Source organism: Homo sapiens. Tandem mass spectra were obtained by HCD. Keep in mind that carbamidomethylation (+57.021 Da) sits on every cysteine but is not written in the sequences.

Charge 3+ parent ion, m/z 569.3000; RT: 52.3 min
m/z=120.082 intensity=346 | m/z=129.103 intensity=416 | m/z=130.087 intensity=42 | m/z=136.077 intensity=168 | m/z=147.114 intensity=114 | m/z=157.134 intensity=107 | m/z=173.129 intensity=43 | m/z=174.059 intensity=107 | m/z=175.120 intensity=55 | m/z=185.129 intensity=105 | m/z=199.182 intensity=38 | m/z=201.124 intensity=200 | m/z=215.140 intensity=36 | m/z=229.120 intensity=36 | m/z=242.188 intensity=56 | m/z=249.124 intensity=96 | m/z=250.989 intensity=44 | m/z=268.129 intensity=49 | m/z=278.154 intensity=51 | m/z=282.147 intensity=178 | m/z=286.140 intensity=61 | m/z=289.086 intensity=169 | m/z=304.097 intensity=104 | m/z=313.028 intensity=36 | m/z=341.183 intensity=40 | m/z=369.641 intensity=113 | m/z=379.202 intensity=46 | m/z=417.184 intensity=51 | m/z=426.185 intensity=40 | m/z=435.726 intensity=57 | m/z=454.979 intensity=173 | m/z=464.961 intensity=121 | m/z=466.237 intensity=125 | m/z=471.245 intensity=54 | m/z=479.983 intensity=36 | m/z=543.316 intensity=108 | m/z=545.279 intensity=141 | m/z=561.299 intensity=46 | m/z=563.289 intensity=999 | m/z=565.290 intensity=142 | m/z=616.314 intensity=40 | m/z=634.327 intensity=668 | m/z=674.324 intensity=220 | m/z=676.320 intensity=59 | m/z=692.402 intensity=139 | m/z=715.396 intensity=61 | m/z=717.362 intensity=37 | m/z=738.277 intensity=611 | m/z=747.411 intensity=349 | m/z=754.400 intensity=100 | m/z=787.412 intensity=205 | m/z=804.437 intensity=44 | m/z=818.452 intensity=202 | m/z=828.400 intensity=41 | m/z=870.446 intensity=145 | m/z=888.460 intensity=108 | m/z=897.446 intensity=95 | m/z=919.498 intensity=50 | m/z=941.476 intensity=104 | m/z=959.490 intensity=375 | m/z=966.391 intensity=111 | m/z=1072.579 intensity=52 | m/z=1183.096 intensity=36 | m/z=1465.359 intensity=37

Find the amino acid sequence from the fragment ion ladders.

Neutral precursor mass: 1704.878 Da, from m/z 569.3000 at charge 3+.

y-ion series, C-terminus onward, starting at 19.018 (water plus a proton):
y1 147.114: +128.096 = K
y2 278.154: +131.040 = M
y3 379.202: +101.048 = T
y4 466.237: +87.035 = S
y5 563.289: +97.052 = P
y6 634.327: +71.038 = A
y7 747.411: +113.084 = L/I
y8 818.452: +71.041 = A
y9 919.498: +101.046 = T
Interval from the last y ion to the full peptide (MH+): 786.39 = an unresolved gap

The b ladder begins at 1.007 (a proton) and is read from the N-terminus:
b 417.184: +416.177 = an unresolved gap
b 545.279: +128.095 = K
b 674.324: +129.045 = E
b 787.412: +113.088 = L/I
b 888.460: +101.048 = T
b 959.490: +71.030 = A
b 1072.579: +113.089 = L/I

Putting the steps together: <416.177>KELTALAPSTMK. This is not a full sequence. I and L are not distinguished.

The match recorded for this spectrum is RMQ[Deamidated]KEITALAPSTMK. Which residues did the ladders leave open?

Gap 416.177 -> RMQ[Deamidated] (416.184)
Whole peptide: calculated 1704.890 Da, measured 1704.878.

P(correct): 90%
Assignments: 563.289 -> y5 | 634.327 -> y6 | 129.103 -> y1-H2O | 959.490 -> b8 | 747.411 -> y7 | 674.324 -> b5 | 787.412 -> b6 | 818.452 -> y8 | 282.147 -> y5 2+ | 870.446 -> b7-H2O | 545.279 -> b4 | 466.237 -> y4 | 147.114 -> y1 | 888.460 -> b7 | 157.134 -> int AL-CO | 185.129 -> int AL | 941.476 -> b8-H2O | 286.140 -> int PST | 435.726 -> b7-H2O 2+ | 471.245 -> b8-H2O 2+ | 1072.579 -> b9 | 417.184 -> b3 | 278.154 -> y2 | 919.498 -> y9 | 268.129 -> int PST-H2O | 379.202 -> y3 | 130.087 -> y1-NH3 | 616.314 -> y6-H2O | 215.140 -> int IT